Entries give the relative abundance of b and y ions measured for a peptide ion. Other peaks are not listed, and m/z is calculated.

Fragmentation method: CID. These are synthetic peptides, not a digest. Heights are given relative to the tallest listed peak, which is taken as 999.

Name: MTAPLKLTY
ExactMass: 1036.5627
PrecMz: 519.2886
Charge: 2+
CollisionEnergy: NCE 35
mass_to_charge: [182.081,233.095,283.129,304.133,367.726,396.213,401.185,403.245,428.752,524.308,637.392,642.364,734.445,755.448,805.482,856.496,906.529]
y: [180,290,100,130,90,40,10,320,100,10,20,40,999,120,849,460,140]
label: ["y1+","b2+","y2+","b3+","y6++","y3+","b4+","y7++","b8++","y4+","y5+","b6+","y6+","b7+","y7+","b8+","y8+"]

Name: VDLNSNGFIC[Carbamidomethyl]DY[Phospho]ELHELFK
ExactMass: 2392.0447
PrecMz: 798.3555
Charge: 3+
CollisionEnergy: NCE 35
mass_to_charge: [294.181,328.187,407.265,442.230,458.250,529.262,536.308,579.765,637.279,643.305,673.367,700.326,717.294,773.836,786.451,847.394,875.881,915.493,929.379,932.902,960.479,976.418,993.901,1033.440,1050.443,1089.982,1120.509,1123.977,1147.495,1158.523,1235.536,1273.550,1433.581]
y: [20,50,20,70,30,30,30,20,30,60,50,80,200,260,609,140,360,30,30,500,30,999,20,979,30,659,10,60,270,10,10,20,20]
label: ["y2+","b3+","y3+","b4+","y7++","b5+","y4+","y8++","y9++","b6+","y5+","b7+","y10++","y11++","y6+","b8+","y13++","y7+","b15++","y14++","b9+","y15++","b16++","y16++","b17++","y17++","b10+","b18++","y18++","y8+","b11+","y9+","y10+"]

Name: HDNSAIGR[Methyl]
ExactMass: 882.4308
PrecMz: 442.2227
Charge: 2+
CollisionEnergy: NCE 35
mass_to_charge: [189.135,215.642,227.588,246.156,253.093,259.158,316.180,319.648,348.159,359.240,367.136,373.693,430.277,454.168,517.309,525.205,631.352,638.289,695.311,746.379]
y: [80,10,10,90,609,30,20,90,20,100,80,10,330,40,290,50,999,60,40,799]
label: ["y1+","y4++","b4++","y2+","b2+","y5++","y6++","b6++","b7++","y3+","b3+","y7++","y4+","b4+","y5+","b5+","y6+","b6+","b7+","y7+"]

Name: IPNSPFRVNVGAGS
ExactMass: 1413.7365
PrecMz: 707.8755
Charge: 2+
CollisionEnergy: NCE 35
mass_to_charge: [291.130,325.187,390.198,412.219,456.259,502.270,504.241,509.272,513.280,545.786,562.814,591.325,602.807,603.310,626.844,651.333,655.354,656.340,759.411,812.441,906.479,911.510,1003.532,1025.553,1090.564,1124.621,1181.643,1204.607,1252.680,1301.660]
y: [50,30,70,90,20,40,90,20,60,30,180,130,40,50,490,999,230,140,50,80,60,170,390,200,120,340,60,160,30,10]
label: ["y4+","b3+","y5+","b4+","b8++","y10++","y6+","b5+","b9++","y11++","b10++","b11++","y12++","y7+","b12++","y13++","b13++","b6+","y8+","b7+","y9+","b8+","y10+","b9+","y11+","b10+","b11+","y12+","b12+","y13+"]

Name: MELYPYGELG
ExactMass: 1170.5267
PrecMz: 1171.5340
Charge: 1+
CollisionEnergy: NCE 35
mass_to_charge: [537.238,635.304,797.354,798.367,854.375,911.451,983.418,1096.502]
y: [10,999,60,250,50,60,430,679]
label: ["b4+","y6+","b6+","y7+","b7+","y8+","b8+","b9+"]

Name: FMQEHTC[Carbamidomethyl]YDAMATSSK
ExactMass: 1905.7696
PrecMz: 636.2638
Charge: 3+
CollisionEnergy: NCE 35
mass_to_charge: [279.116,312.655,321.177,348.173,387.666,405.687,407.175,422.225,467.681,487.218,493.262,536.217,549.213,567.234,606.726,617.758,624.302,642.245,673.276,686.287,695.339,707.765,743.283,750.808,774.324,793.807,810.366,814.838,880.839,934.355,973.430,1097.418,1133.460,1212.445,1283.482]
y: [80,10,30,10,20,10,20,100,60,30,280,60,50,30,240,110,380,40,40,90,230,90,30,100,20,20,220,999,290,70,120,20,10,10,30]
label: ["b2+","y6++","y3+","y7++","b6++","y8++","b3+","y4+","b7++","y9++","y5+","b4+","b8++","y10++","b9++","y11++","y6+","b10++","b5+","y12++","y7+","b11++","b12++","y13++","b6+","b13++","y8+","y14++","b15++","b7+","y9+","b8+","y10+","b9+","b10+"]

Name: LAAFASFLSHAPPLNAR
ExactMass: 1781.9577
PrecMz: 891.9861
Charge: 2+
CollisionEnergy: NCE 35
mass_to_charge: [360.199,570.336,607.322,611.838,655.354,667.389,690.873,708.372,738.426,764.407,799.926,821.456,835.444,875.485,908.488,962.517,1045.547,1075.601,1116.584,1213.636,1222.669,1309.701,1380.738,1423.773,1537.816,1608.853]
y: [10,40,10,10,20,999,50,30,270,30,60,20,10,180,10,260,120,130,779,20,60,80,40,20,20,20]
label: ["y3+","y5+","b12++","y11++","y12++","y6+","y13++","b7+","y7+","y14++","y15++","b8+","y16++","y8+","b9+","y9+","b10+","y10+","b11+","b12+","y11+","y12+","y13+","b14+","b15+","b16+"]

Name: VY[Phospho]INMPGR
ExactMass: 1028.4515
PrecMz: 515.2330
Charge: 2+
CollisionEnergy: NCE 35
mass_to_charge: [175.119,232.140,329.193,343.105,344.184,456.189,460.234,465.699,570.232,574.277,687.361,701.273,855.347,930.390]
y: [100,30,999,559,40,240,240,20,180,370,579,440,30,110]
label: ["y1+","y2+","y3+","b2+","y6++","b3+","y4+","y7++","b4+","y5+","y6+","b5+","b7+","y7+"]

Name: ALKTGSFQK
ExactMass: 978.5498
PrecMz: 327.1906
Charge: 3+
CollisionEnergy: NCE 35
mass_to_charge: [147.113,157.115,185.128,211.624,255.140,279.666,398.222,422.240,454.764,667.341]
y: [20,180,120,20,20,20,999,40,270,20]
label: ["y1+","b3++","b2+","y3++","y4++","b6++","y7++","y3+","y8++","y6+"]

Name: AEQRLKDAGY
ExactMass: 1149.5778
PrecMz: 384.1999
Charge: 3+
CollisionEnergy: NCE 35
mass_to_charge: [182.081,201.087,239.103,243.127,299.669,310.140,329.146,363.716,411.727,421.230,456.749,475.756,485.247,540.278,553.262,598.331,666.346]
y: [340,210,120,20,10,30,20,50,60,40,100,999,999,330,20,40,10]
label: ["y1+","b2+","y2+","b4++","b5++","y3+","b3+","b6++","y7++","b7++","b8++","y8++","b4+","y9++","y5+","b5+","y6+"]

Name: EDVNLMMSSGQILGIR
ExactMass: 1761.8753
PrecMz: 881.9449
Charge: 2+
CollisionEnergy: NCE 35
mass_to_charge: [288.203,344.145,345.224,458.309,571.393,596.812,699.451,702.313,710.376,756.473,759.910,817.424,833.353,843.505,920.385,930.537,1007.417,1061.577,1064.439,1192.497,1305.702,1418.665,1419.745,1475.687,1588.771]
y: [30,10,400,390,420,10,210,220,50,470,60,70,300,460,110,979,130,889,160,999,420,460,220,60,330]
label: ["y2+","b3+","y3+","y4+","y5+","y11++","y6+","b6+","y13++","y7+","y14++","y15++","b7+","y8+","b8+","y9+","b9+","y10+","b10+","b11+","y12+","b13+","y13+","b14+","b15+"]

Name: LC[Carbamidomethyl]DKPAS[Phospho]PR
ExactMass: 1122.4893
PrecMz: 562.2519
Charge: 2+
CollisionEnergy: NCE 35
mass_to_charge: [175.119,255.607,272.172,274.122,368.181,389.149,425.695,439.170,475.196,505.710,510.207,517.244,607.260,614.297,685.334,735.355,850.382,852.332]
y: [60,20,999,150,30,170,40,60,20,130,100,180,390,20,40,80,200,80]
label: ["y1+","y4++","y2+","b2+","y6++","b3+","y7++","y3+","b8++","y8++","y4+","b4+","y5+","b5+","b6+","y6+","y7+","b7+"]

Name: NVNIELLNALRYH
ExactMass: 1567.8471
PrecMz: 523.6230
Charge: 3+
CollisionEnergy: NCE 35
mass_to_charge: [214.119,328.162,387.206,441.246,443.748,500.290,564.812,621.354,678.375,727.909]
y: [100,20,10,30,20,30,140,130,999,60]
label: ["b2+","b3+","y6++","b4+","y7++","y8++","y9++","y10++","y11++","y12++"]